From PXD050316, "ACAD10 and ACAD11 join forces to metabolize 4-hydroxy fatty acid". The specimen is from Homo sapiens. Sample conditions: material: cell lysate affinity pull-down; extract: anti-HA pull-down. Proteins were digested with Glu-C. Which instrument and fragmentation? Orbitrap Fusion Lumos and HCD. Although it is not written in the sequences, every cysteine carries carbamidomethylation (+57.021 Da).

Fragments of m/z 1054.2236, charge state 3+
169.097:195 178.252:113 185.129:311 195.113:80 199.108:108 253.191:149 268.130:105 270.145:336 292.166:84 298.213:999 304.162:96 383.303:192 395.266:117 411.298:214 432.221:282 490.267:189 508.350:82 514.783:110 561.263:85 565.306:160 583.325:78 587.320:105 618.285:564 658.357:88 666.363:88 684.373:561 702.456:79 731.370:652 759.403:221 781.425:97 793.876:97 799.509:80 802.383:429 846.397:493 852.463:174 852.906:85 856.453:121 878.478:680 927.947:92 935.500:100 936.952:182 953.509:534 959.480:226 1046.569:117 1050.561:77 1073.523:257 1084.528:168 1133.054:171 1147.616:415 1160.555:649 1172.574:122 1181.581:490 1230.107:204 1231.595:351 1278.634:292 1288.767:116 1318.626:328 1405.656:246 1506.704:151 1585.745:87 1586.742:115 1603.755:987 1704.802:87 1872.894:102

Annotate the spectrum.
298.21 is b3, 1603.76 is y15, 731.37 is y6, 1160.56 is y10, 618.29 is y5, 846.40 is y7, 1181.58 is y23^2, 802.38 is y15^2, 1231.60 is y11, 270.15 is internal TPA, 1318.63 is y12, 185.13 is b2, 1278.63 is y25^2, 432.22 is y3, 1073.52 is y9, 1405.66 is y13, 959.48 is y8, 411.30 is b4, 1230.11 is y24^2, 169.10 is internal PA, 383.30 is a4, 490.27 is internal PPPPT, 936.95 is y18^2, 1133.05 is y22^2, 1084.53 is y21^2, 1506.70 is y14, 1172.57 is y23-H2O^2, 395.27 is internal ALLP, 1288.77 is b13, 1586.74 is y15-NH3, 199.11 is internal PT, 587.32 is internal PPPPPT, 1872.89 is y18, 793.88 is y15-NH3^2, 304.16 is y2, 927.95 is y18-H2O^2, 1704.80 is y16, 1585.75 is y15-H2O, 852.91 is y16^2, 561.26 is y4, 292.17 is internal PPP, 508.35 is b5, 195.11 is internal PP, 799.51 is b8, 702.46 is b7, 583.33 is internal PPPPPP

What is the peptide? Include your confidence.
1. LALLPPPPPPPPTPATPTSSASNLDLGEQRE | 0.99

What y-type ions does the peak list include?
y2, y3, y4, y5, y6, y7, y8, y9, y10, y11, y12, y13, y14, y15, y16, y18, y21, y22, y23, y24 and y25.

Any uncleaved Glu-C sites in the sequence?
1 left uncut: after E28.

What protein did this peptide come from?
Centromere protein V (CENPV, Q7Z7K6), residues 86 to 116.